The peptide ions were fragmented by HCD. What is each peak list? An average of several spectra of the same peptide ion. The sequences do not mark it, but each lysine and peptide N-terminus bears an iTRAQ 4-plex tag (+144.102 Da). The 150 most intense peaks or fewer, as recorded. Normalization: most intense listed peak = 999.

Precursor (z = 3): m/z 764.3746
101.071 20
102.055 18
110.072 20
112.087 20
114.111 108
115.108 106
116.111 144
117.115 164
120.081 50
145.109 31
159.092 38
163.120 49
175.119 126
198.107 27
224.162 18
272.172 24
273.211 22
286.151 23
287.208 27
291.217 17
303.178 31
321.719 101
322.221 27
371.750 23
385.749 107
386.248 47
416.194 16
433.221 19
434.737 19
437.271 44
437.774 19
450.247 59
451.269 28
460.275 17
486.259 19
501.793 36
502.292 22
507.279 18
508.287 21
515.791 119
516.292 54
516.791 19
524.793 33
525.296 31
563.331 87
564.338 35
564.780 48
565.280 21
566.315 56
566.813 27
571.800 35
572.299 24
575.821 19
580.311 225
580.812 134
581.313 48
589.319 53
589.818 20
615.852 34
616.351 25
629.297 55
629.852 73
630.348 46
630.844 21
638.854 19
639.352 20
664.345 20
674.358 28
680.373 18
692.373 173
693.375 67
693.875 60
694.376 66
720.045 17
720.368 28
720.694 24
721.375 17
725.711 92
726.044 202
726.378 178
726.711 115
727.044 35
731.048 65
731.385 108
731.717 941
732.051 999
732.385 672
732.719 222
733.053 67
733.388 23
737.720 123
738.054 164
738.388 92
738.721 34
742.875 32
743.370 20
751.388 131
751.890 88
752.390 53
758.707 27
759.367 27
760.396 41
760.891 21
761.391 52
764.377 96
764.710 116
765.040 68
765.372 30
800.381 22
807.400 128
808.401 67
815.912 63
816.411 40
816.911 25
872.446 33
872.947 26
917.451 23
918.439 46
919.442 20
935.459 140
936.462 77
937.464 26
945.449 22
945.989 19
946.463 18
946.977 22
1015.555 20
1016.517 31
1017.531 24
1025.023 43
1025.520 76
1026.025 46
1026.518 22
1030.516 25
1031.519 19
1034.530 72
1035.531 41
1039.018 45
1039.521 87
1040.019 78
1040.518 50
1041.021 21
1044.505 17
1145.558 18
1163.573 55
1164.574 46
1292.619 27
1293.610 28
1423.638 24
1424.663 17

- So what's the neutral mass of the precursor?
  It comes to 2290.102 Da, via (m/z − 1.00728) × 3.

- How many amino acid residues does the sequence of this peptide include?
  Residues: 15.

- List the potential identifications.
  {"RKS(ph)QMEEVQDELFQR": 0.99}

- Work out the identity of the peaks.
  {"101.071": "immonium Q", "102.055": "immonium E", "112.087": "immonium R-NH3", "114.111": "reporter ion", "115.108": "reporter ion", "116.111": "reporter ion", "117.115": "reporter ion", "120.081": "immonium F", "145.109": "tag ion", "175.119": "y1", "286.151": "y2-NH3", "287.208": "b2 2+", "303.178": "y2", "321.719": "b3-H3PO4 2+", "322.221": "b3-H3PO4 2+ 13C", "385.749": "b4-H3PO4 2+", "386.248": "b4-H3PO4 2+ 13C", "433.221": "y3-NH3", "434.737": "b4 2+", "450.247": "y3", "451.269": "b5-H3PO4 2+", "515.791": "b6-H3PO4 2+", "516.292": "b6-H3PO4 2+ 13C", "516.791": "b6-H3PO4 2+ 13C2", "563.331": "y4", "564.338": "y4 13C", "564.780": "b6 2+", "565.280": "b6 2+ 13C", "580.311": "b7-H3PO4 2+", "580.812": "b7-H3PO4 2+ 13C", "581.313": "b7-H3PO4 2+ 13C2", "629.297": "b7 2+", "629.852": "b8-H3PO4 2+", "630.348": "b8-H3PO4 2+ 13C", "630.844": "b8-H3PO4 2+ 13C2", "674.358": "y5-H2O", "692.373": "y5", "693.375": "y5 13C", "731.717": "prec-H3PO4 3+", "732.051": "prec-H3PO4 3+ 13C", "732.385": "prec-H3PO4 3+ 13C2", "732.719": "prec-H3PO4 3+ 13C3", "751.388": "b10-H3PO4 2+", "751.890": "b10-H3PO4 2+ 13C", "752.390": "b10-H3PO4 2+ 13C2", "758.707": "prec-NH3 3+", "764.377": "prec 3+", "764.710": "prec 3+ 13C", "765.040": "prec 3+ 13C2", "765.372": "prec 3+ 13C3", "800.381": "b10 2+", "807.400": "y6", "808.401": "y6 13C", "815.912": "b11-H3PO4 2+", "816.411": "b11-H3PO4 2+ 13C", "816.911": "b11-H3PO4 2+ 13C2", "872.446": "b12-H3PO4 2+", "872.947": "b12-H3PO4 2+ 13C", "917.451": "y7-H2O", "918.439": "y7-NH3", "919.442": "y7-NH3 13C", "935.459": "y7", "936.462": "y7 13C", "937.464": "y7 13C2", "945.989": "b13-H3PO4 2+", "946.977": "y14-H3PO4 2+", "1016.517": "y8-H2O", "1017.531": "y8-H2O 13C", "1034.530": "y8", "1035.531": "y8 13C", "1145.558": "y9-H2O", "1163.573": "y9", "1164.574": "y9 13C", "1292.619": "y10", "1293.610": "y10 13C"}